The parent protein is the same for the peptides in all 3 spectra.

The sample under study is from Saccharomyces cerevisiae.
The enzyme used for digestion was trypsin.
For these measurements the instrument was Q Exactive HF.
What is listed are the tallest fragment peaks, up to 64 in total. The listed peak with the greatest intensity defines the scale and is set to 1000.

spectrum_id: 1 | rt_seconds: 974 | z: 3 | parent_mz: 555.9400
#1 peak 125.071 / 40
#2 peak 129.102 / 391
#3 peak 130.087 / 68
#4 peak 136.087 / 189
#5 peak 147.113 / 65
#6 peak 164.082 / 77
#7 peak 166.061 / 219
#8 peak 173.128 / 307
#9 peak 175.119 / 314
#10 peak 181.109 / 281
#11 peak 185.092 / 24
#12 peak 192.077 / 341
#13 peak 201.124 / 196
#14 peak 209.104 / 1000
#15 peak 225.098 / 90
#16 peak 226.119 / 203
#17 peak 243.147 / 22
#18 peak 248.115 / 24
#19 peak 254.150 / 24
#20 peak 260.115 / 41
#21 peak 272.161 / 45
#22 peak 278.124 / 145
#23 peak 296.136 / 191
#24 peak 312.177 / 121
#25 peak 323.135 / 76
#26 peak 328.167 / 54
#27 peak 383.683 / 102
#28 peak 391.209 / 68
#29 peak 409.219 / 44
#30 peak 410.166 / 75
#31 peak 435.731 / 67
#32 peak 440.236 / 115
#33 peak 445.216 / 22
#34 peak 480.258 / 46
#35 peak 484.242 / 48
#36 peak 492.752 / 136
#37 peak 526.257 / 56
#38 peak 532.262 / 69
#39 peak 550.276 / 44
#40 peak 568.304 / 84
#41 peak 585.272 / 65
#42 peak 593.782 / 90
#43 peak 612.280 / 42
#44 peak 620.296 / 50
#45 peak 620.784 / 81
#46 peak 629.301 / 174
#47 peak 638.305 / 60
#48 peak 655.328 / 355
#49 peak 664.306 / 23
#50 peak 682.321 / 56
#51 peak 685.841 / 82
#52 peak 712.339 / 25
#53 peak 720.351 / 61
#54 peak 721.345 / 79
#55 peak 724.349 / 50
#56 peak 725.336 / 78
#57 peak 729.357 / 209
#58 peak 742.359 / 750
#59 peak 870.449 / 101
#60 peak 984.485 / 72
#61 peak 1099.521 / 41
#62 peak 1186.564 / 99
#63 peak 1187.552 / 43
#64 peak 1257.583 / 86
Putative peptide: AHSIASDNKSSQQHR (firm)
Peak annotations: internal-SI-CO at 173.128, y1 at 175.119, a2 at 181.109, internal-SI at 201.124, b2 at 209.104, internal-HS at 225.098, internal-NK at 243.147, internal-SIA-H2O at 254.150, internal-SIA at 272.161, b3-H2O at 278.124, b3 at 296.136, y2 at 312.177, y5++ at 328.167, b4-H2O at 391.209, b4 at 409.219, y7++ at 435.731, y3 at 440.236, b5 at 480.258, y8-NH3++ at 484.242, y8++ at 492.752, y14+++ at 532.262, y10-NH3++ at 585.272, y10++ at 593.782, y11-H2O++ at 620.296, y11-NH3++ at 620.784, y11++ at 629.301, y5-NH3 at 638.305, y5 at 655.328, b7-H2O at 664.306, b7 at 682.321, y12++ at 685.841, y13-H2O++ at 720.351, y6-H2O at 724.349, y6-NH3 at 725.336, y13++ at 729.357, y6 at 742.359, y7 at 870.449, y8 at 984.485, y9 at 1099.521, y10 at 1186.564, y11 at 1257.583

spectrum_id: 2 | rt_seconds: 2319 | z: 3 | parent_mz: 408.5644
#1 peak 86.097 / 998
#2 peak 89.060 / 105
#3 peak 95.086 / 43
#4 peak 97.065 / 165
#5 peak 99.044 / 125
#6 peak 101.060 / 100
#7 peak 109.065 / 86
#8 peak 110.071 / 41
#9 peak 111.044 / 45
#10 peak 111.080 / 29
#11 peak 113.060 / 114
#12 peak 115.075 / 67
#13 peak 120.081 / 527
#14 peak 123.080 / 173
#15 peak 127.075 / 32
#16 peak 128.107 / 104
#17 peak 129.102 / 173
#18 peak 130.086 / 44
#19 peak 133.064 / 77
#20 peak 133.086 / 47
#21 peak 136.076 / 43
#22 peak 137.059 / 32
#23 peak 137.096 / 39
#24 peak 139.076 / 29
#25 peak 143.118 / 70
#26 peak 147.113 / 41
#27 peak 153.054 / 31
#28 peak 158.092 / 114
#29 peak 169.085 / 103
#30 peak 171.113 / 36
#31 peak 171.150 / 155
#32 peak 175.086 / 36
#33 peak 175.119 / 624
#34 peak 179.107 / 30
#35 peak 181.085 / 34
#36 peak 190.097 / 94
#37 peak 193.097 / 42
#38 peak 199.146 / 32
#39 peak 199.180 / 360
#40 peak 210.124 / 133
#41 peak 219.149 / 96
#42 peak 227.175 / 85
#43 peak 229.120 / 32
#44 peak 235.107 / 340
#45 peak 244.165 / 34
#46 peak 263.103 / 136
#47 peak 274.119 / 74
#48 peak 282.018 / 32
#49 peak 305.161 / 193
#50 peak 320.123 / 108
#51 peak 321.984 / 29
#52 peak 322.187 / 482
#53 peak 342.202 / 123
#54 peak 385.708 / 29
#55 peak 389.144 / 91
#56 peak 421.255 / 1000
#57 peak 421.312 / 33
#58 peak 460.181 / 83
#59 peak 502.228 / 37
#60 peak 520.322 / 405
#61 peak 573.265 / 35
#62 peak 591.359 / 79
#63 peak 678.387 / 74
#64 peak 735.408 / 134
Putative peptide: LIDFGSAVVFR (firm)
Peak annotations: imm(L/I) at 86.097, imm(F) at 120.081, internal-AV-CO at 143.118, y1-NH3 at 158.092, internal-AV at 171.113, internal-VV-CO at 171.150, y1 at 175.119, internal-VV at 199.146, a2 at 199.180, b2 at 227.175, internal-DF-CO at 235.107, internal-DF at 263.103, y2-NH3 at 305.161, internal-DFG at 320.123, y2 at 322.187, b3 at 342.202, y3 at 421.255, y4 at 520.322, y5 at 591.359, y6 at 678.387, y7 at 735.408

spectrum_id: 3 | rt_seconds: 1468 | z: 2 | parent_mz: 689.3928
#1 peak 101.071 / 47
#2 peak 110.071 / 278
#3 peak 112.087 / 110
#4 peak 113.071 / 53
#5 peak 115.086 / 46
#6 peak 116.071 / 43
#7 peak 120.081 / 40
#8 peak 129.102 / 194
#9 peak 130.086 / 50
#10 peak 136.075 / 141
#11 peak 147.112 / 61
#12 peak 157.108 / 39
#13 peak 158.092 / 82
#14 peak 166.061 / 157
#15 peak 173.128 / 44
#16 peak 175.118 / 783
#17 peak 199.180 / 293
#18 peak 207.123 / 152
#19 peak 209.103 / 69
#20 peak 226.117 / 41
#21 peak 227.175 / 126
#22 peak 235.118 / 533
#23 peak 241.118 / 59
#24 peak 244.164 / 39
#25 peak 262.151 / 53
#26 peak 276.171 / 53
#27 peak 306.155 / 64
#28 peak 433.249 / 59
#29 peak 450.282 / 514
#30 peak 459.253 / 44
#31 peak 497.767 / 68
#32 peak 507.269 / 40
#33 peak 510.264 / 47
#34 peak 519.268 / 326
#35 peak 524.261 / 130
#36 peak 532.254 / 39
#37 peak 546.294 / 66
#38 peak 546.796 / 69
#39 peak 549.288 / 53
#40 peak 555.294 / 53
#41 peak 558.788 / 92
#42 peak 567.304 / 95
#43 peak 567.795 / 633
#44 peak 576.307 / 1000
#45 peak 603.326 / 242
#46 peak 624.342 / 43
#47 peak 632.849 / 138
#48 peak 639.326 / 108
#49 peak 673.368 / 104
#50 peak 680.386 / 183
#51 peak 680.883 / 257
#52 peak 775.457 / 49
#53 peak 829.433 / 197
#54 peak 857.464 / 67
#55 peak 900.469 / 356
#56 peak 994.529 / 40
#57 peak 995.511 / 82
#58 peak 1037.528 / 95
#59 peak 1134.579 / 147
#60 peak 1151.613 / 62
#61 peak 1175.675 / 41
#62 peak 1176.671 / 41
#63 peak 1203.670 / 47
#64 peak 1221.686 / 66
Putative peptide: LLPHASRPIMSR (firm)
Peak annotations: imm(H) at 110.071, imm(R-NH3) at 112.087, y1-H2O at 157.108, y1-NH3 at 158.092, y1 at 175.118, a2 at 199.180, internal-PH-CO at 207.123, internal-HA at 209.103, b2 at 227.175, internal-PH at 235.118, y2 at 262.151, internal-PHA at 306.155, y8++ at 459.253, y9-NH3++ at 519.268, internal-PHASR at 549.288, y10-H2O++ at 567.304, y10-NH3++ at 567.795, y10++ at 576.307, y5 at 603.326, y11-NH3++ at 624.342, y11++ at 632.849, precursor-H2O++ at 680.386, precursor-NH3++ at 680.883, b7 at 775.457, y7-NH3 at 829.433, y8-NH3 at 900.469, y9-NH3 at 1037.528, y10-NH3 at 1134.579, y10 at 1151.613, a11 at 1175.675, a11 M+1 at 1176.671, b11 at 1203.670

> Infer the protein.
Serine/threonine-protein kinase HRK1 (HRK1, Q08732).

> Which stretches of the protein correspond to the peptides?
LIDFGSAVVFR (356-366), AHSIASDNKSSQQHR (659-673), LLPHASRPIMSR (690-701).

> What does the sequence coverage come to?
Coverage: 38 of 759 residues, 5%.